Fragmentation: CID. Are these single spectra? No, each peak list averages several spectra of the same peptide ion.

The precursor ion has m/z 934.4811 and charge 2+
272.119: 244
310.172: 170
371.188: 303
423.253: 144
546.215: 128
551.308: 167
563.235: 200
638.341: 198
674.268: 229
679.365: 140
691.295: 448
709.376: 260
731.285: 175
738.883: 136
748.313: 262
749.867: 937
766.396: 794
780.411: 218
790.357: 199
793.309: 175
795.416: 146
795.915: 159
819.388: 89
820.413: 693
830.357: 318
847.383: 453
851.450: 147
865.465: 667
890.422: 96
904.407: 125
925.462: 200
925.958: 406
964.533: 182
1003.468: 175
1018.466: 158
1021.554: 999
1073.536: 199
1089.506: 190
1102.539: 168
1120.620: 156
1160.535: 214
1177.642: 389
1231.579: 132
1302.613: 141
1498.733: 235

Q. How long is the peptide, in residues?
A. 17 residues in total.

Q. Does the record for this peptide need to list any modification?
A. No modification to report.

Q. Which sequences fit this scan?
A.
1. VEYGNQGVGVVSQQLYK (prob. 99%)

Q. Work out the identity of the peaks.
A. 310.172 y2 | 423.253 y3 | 551.308 y4 | 679.365 y5 | 766.396 y6 | 865.465 y7 | 964.533 y8 | 1021.554 y9 | 1120.620 y10 | 1177.642 y11 | 738.883 y14 2+ | 820.413 y15 2+ | 563.235 b5 | 691.295 b6 | 748.313 b7 | 847.383 b8 | 904.407 b9 | 1003.468 b10 | 1102.539 b11 | 546.215 b5-NH3 | 674.268 b6-NH3 | 731.285 b7-NH3 | 830.357 b8-NH3 | 819.388 a8 | 925.462 precursor-H2O 2+ | 925.958 precursor-NH3 2+

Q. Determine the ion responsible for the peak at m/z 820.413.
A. m/z 820.413 is identified as y15 2+, representing the last 15 residues (YGNQGVGVVSQQLYK), charge 2+.

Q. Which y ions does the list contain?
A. y2, y3, y4, y5, y6, y7, y8, y9, y10, y11, y14 and y15.

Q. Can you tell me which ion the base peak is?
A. For m/z 1021.554, the assignment is y9: the last 9 residues (GVVSQQLYK), charge 1+.

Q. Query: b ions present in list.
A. b5, b6, b7, b8, b9, b10 and b11.